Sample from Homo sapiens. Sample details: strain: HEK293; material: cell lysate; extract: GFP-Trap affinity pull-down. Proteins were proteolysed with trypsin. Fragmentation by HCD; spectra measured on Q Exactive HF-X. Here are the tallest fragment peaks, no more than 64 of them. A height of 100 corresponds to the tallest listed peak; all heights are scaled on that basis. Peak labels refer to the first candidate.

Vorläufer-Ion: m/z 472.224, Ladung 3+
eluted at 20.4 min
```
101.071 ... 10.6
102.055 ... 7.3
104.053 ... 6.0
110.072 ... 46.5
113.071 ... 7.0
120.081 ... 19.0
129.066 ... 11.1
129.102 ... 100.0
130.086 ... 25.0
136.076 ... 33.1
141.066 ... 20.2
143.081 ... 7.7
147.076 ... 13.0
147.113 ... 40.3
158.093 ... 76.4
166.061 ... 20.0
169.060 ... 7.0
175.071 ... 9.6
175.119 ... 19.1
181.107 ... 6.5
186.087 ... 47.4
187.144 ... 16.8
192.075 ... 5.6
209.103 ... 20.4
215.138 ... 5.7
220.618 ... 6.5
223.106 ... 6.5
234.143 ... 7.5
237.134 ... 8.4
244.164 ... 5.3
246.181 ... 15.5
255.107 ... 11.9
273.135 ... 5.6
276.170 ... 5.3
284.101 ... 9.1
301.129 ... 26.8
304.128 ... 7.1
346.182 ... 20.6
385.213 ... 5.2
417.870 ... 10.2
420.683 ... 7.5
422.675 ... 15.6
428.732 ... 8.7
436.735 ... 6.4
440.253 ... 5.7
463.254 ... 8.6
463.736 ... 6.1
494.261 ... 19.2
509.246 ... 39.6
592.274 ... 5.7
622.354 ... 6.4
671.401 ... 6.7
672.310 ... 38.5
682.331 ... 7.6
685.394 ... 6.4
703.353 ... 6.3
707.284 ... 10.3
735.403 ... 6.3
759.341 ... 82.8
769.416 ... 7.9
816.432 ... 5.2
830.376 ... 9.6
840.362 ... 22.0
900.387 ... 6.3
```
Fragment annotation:
- y1 +K, 147.113
- y2 +V, 246.181
- y5 +NCE, 592.274
- y11^3, 417.870
- b2 +YH, 301.129
- y1-H2O, 129.102
- y1-NH3, 130.086
- a2, 273.135
- immonium E, 102.055
- immonium H, 110.072
- immonium Y, 136.076
Call: YHTINGHNCEVK (0.90)
Calculated monoisotopic mass: 1413.6459 Da | Cleavages seen: 5 of 11 | Protein: Heterogeneous nuclear ribonucleoprotein A3 (HNRNPA3, P51991) | Protein positions: 188-199 | Precursor neutral mass: 1413.650 Da | Order taken from the database: T3-H7, N8-E10